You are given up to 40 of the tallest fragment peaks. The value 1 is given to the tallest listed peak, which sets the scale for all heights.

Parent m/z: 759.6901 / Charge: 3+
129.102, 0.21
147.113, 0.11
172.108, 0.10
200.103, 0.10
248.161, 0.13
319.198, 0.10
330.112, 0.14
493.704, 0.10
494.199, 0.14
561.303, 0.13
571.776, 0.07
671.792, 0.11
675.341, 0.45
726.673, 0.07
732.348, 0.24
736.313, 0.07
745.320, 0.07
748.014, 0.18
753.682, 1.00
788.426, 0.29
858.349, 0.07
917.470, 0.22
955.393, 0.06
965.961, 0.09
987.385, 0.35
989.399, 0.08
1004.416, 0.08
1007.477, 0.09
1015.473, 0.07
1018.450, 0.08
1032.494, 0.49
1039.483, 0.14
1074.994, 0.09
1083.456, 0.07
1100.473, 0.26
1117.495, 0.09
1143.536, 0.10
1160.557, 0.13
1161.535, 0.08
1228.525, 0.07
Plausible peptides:
#1 QAM(+15.99)QERDELQDEINNQATK: highly likely
Elemental formula: C90H149N29O38S; Theoretical neutral mass: 2276.0339 Da; Precursor error: +6.4 ppm; Share of listed intensity explained: 87%; Bonds covered: 13 of 18; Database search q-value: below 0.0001; Precursor neutral mass: 2276.048 Da; Order not fixed by the main ion series: Q4-E8, N15-Q16
Interpreted peaks: [(129.102, "y1-H2O"), (147.113, "y1"), (172.108, "a2"), (200.103, "b2"), (248.161, "y2"), (319.198, "y3"), (330.112, "b3-NH3"), (493.704, "b8-H2O^2"), (494.199, "b8-NH3^2"), (561.303, "y5"), (571.776, "y10-H2O^2"), (671.792, "b11-H2O^2"), (675.341, "y6"), (736.313, "b12-H2O^2"), (745.320, "b12^2"), (753.682, "precursor-H2O^3"), (788.426, "y7"), (858.349, "b7-NH3"), (917.470, "y8"), (965.961, "y16^2"), (987.385, "b8-NH3"), (1004.416, "b8"), (1007.477, "y17-CH4SO^2"), (1015.473, "y9-NH3"), (1032.494, "y9"), (1039.483, "y17^2"), (1074.994, "y18^2"), (1100.473, "b9-NH3"), (1117.495, "b9"), (1143.536, "y10-NH3"), (1160.557, "y10"), (1228.525, "b10-NH3")]

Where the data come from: The sample was sourced from Scophthalmus maximus. Recorded for this sample: material: liver lipid droplets; time: 48 hours post-injection; treatment: PBS injection (control). The digestion used trypsin. Peptides were fragmented with HCD and the spectra were recorded on Q Exactive HF.